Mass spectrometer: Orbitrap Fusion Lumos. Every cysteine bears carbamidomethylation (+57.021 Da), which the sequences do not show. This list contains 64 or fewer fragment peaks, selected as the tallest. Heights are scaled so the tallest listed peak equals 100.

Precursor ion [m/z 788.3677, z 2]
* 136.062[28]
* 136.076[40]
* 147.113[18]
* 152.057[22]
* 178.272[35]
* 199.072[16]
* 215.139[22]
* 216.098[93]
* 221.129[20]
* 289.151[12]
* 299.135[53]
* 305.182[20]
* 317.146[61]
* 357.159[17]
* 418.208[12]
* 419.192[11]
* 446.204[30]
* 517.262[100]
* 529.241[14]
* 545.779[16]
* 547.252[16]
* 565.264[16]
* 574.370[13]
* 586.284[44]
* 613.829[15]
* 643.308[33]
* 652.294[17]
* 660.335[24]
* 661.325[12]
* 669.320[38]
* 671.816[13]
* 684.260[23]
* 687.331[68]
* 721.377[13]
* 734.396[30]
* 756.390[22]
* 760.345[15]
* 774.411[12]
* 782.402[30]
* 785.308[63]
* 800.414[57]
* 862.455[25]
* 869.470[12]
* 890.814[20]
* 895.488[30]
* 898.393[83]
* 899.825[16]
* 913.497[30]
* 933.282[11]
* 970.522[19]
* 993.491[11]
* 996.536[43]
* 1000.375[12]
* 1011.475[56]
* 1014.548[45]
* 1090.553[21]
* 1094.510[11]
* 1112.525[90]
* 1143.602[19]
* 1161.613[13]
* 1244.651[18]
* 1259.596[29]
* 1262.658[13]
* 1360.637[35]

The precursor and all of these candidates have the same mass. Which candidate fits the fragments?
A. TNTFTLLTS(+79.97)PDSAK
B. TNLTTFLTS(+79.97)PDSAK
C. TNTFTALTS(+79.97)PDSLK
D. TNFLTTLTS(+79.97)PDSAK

Option A.

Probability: 99%
Fragment assignments: 147.113 y1; 199.072 b2-17; 215.139 internal TL; 216.098 b2; 289.151 a3; 299.135 b3-18; 305.182 y3; 317.146 b3; 446.204 b4-18; 517.262 y5; 547.252 b5-18; 565.264 b5; 586.284 y6-98; 660.335 b6-18; 661.325 b6-17; 671.816 y12-18^2; 684.260 y6; 687.331 y7-98; 774.411 b7-17; 785.308 y7; 800.414 y8-98; 898.393 y8; 913.497 y9-98; 1011.475 y9; 1014.548 y10-98; 1094.510 y10-18; 1112.525 y10; 1161.613 y11-98; 1259.596 y11; 1262.658 y12-98; 1360.637 y12